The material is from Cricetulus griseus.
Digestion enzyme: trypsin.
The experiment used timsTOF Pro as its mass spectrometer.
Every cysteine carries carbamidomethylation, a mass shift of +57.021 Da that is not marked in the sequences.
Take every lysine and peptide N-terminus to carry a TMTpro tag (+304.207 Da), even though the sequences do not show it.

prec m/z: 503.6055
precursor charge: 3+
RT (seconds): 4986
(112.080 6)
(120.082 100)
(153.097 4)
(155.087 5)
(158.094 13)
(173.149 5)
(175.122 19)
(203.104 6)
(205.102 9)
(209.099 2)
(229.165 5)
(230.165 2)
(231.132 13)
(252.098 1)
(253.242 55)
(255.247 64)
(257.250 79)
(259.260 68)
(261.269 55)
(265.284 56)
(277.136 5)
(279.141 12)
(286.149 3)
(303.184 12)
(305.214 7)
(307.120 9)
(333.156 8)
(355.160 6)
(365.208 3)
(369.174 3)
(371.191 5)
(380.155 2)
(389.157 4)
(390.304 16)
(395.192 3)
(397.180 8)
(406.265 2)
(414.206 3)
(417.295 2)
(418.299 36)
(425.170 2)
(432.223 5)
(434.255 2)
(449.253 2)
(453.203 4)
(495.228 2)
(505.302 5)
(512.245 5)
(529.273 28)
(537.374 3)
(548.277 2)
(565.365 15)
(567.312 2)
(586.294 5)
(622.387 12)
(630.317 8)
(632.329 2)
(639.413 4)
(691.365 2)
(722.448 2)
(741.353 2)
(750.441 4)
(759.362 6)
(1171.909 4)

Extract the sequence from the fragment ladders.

Since the precursor at m/z 503.6055 has charge 3+, its neutral mass is 1507.795 Da.

y series | from C-terminus | start H2O + H+ (19.018):
y1 175.122: +156.104 = R
y3 432.223: +257.101 = maybe A + W, or C(+57.02) + P, or E + Q; order not shown
y4 529.273: +97.050 = P
y5 630.317: +101.044 = T
y6 759.362: +129.045 = E
Going from the last y ion to the whole peptide (MH+): 749.44 = a gap (residues unknown)

For the b series, read from the N-terminus and start from a proton (1.007):
b1 418.299: +417.292 = L/I with the terminal +304.21
b2 565.365: +147.066 = F
b3 622.387: +57.022 = G
b4 750.441: +128.054 = Q

Putting the steps together: LFGQETP[257.101]R. This is not a full sequence. Read L as L or I.

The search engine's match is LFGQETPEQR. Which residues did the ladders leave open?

257.101 Da is EQ, whose residues add up to 257.101.
The whole peptide comes to 1507.796 Da, against 1507.795 measured.

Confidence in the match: 99%
Ions assigned: 120.08 [imm(F)], 158.09 [y1-NH3], 175.12 [y1], 286.15 [y2-NH3], 305.21 [intact tag], 333.16 [int FGQ], 355.16 [int PEQ], 390.30 [a1], 414.21 [y3-H2O], 418.30 [b1], 432.22 [y3], 512.25 [y4-NH3], 529.27 [y4], 537.37 [a2], 565.37 [b2], 622.39 [b3], 630.32 [y5], 722.45 [a4], 741.35 [y6-H2O], 750.44 [b4], 759.36 [y6]